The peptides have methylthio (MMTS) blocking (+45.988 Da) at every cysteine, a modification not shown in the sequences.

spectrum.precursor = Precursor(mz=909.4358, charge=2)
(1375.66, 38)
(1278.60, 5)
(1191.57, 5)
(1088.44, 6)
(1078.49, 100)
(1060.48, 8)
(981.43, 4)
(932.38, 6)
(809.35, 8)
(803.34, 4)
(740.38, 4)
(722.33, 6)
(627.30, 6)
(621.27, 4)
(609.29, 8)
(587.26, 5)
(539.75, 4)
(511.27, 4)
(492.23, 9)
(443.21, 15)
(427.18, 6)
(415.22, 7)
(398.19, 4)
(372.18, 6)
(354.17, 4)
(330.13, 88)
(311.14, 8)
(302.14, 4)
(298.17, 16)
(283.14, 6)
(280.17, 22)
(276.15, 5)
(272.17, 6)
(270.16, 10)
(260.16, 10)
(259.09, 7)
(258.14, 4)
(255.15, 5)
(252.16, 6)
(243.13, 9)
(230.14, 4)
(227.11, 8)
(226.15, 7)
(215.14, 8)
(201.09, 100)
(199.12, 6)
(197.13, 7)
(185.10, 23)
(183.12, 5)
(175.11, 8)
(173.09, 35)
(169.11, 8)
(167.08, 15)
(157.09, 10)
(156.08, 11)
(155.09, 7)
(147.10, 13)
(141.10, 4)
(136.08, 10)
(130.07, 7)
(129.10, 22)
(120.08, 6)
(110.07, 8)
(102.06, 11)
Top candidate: AEELPSIPATSTESEEK (0.99)
Modifications: none
Calculated monoisotopic mass: 1816.8578 Da
Precursor error: -0.4 ppm
Precursor neutral mass: 1816.857 Da
Explained peaks: 492.23: y4, 621.27: y5, 809.35: y7, 981.43: y9, 1078.49: y10, 539.75: y10^2, 1191.57: y11, 1278.60: y12, 1375.66: y13, 201.09: b2, 330.13: b3, 443.21: b4, 627.30: b6, 740.38: b7, 258.14: y2-18, 1060.48: y10-18, 609.29: b6-18, 173.09: a2, 302.14: a3, 415.22: a4, 215.14: internal EL-28, 243.13: internal EL, 259.09: internal EE, 354.17: internal EEL-18, 372.18: internal EEL, 587.26: internal PATSTE, 102.06: immonium E

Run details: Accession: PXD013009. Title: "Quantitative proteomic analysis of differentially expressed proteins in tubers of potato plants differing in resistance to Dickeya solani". Taxon: Solanum tuberosum. Sample details: material: tuber tissue. The peptides come from proteins digested with trypsin. The instrument used was Q Exactive.